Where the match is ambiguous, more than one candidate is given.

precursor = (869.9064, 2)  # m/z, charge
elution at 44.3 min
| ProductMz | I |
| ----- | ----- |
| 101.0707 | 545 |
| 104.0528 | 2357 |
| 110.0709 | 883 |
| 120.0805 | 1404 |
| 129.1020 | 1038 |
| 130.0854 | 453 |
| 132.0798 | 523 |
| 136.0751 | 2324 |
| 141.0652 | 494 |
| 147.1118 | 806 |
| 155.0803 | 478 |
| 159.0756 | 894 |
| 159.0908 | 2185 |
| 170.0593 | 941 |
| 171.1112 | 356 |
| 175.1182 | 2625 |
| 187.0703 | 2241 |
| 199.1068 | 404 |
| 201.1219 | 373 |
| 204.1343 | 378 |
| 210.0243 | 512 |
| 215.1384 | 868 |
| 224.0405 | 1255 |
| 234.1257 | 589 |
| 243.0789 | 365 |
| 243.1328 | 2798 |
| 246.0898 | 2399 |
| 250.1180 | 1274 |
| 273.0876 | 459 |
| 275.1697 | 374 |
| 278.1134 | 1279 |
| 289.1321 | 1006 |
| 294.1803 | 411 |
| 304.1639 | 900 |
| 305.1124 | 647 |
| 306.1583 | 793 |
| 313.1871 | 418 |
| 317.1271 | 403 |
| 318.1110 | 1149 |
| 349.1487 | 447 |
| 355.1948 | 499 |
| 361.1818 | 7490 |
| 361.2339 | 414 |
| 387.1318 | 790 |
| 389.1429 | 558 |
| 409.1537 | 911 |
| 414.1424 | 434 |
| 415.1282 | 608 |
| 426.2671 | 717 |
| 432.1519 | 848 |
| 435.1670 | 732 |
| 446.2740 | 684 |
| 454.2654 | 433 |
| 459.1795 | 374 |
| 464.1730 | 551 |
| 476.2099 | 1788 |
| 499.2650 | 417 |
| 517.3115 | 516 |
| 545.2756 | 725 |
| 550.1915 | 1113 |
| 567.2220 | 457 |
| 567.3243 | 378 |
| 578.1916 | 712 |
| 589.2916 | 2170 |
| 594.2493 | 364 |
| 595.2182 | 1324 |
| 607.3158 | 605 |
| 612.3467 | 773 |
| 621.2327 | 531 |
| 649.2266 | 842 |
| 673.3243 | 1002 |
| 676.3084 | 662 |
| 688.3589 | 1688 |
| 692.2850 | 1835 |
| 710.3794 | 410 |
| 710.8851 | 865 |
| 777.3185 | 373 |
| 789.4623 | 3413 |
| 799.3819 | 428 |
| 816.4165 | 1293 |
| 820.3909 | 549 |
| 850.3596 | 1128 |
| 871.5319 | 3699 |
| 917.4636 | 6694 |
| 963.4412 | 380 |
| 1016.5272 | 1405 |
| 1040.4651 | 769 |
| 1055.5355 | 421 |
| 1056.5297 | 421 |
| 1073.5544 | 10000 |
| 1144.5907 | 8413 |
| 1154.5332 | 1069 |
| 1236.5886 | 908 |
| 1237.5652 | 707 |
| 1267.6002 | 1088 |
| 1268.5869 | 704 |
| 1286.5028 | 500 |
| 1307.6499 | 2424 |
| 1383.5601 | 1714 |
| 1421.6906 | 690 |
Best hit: GEMNYAGVTQVLDGER, probability 0.99
Modifications: none
Calculated mass: 1737.7992 Da
Mass error: -0.5 ppm
Intensity explained: 56%
Bond coverage: 14 of 15
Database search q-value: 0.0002
Residues the ladder does not order: G1-E2
Identified fragments:
101.07  imm Q
104.05  imm M
136.08  imm Y
159.08  a2
175.12  y1
187.07  b2
201.12  int(VT)
246.09  int(MN)
250.12  int(NY-CO)
278.11  int(NY)
304.16  y2
318.11  b3
349.15  int(NYA)
361.18  y3
409.15  int(MNY)
414.14  b4-H2O
415.13  b4-NH3
432.15  b4
459.18  y4-NH3
476.21  y4
567.22  a5
578.19  b5-NH3
589.29  y5
595.22  b5
649.23  b6-NH3
688.36  y6
816.42  y7
917.46  y8
1016.53  y9
1055.54  y10-H2O
1056.53  y10-NH3
1073.55  y10
1144.59  y11
1307.65  y12
1421.69  y13

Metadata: The protease here was trypsin. Source instrument: Q Exactive HF.